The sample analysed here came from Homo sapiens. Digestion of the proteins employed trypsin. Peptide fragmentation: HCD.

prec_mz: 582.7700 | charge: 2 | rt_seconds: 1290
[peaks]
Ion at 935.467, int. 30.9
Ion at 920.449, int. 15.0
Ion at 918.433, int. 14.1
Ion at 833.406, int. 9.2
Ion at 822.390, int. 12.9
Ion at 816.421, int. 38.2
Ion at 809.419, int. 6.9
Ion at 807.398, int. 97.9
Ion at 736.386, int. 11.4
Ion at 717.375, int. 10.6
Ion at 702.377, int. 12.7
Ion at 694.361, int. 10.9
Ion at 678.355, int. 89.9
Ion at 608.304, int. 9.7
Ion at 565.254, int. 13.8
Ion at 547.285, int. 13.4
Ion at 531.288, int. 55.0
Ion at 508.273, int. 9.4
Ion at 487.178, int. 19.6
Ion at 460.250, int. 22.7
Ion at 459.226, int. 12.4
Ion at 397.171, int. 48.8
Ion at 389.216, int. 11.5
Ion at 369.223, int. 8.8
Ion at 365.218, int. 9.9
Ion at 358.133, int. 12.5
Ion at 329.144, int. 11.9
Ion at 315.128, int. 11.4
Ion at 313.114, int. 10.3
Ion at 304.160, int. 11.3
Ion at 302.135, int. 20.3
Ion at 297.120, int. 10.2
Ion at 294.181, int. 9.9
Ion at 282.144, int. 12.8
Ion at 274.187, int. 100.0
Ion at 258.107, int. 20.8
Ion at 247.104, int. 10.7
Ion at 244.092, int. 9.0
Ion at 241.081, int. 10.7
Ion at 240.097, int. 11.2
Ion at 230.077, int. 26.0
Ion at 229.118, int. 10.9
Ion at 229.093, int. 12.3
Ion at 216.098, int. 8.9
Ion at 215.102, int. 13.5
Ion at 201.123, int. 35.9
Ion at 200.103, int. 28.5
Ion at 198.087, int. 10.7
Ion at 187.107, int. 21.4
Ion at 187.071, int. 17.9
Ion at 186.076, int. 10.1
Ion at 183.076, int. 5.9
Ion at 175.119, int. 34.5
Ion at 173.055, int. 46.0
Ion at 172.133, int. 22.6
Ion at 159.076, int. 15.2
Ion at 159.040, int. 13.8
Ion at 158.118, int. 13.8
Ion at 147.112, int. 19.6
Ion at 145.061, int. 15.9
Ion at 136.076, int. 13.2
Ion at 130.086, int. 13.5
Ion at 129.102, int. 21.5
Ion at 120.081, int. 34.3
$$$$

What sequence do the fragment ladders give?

Converting the precursor at m/z 582.7700 (2+) to neutral mass gives 1163.525 Da.

y series, reading in from the C-terminus, initial value water plus a proton (19.018):
y1 175.119: +156.101 = R
y2 274.187: +99.068 = V
y3 389.216: +115.029 = D
y4 460.250: +71.034 = A
y5 531.288: +71.038 = A
y6 678.355: +147.067 = F
y7 807.398: +129.043 = E
Gap between the last y ion and the whole peptide (MH+): 357.13 = residues left unassigned

The b series is read from the N-terminus and starts from a proton (1.007):
b1 159.040: +158.033 = D with the terminal +43.01
b2 230.077: +71.037 = A
b3 358.133: +128.056 = Q
b4 487.178: +129.045 = E

(carb)-DAQEFAADVR, calculated mass 1163.521 Da, is the peptide that was matched.

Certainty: 99%
Ions assigned: immonium F (120.081) | b1 (159.040) | int. AD-CO (159.076) | y1 (175.119) | int. AD (187.071) | int. DV-CO (187.107) | int. AQ (200.103) | int. DV (215.102) | b2 (230.077) | int. QE-H2O (240.097) | int. QE (258.107) | y2 (274.187) | int. AQE (329.144) | b3 (358.133) | y3 (389.216) | y8-H2O²⁺ (459.226) | y4 (460.250) | b4 (487.178) | y5 (531.288) | y6 (678.355) | y7 (807.398) | y8-NH3 (918.433)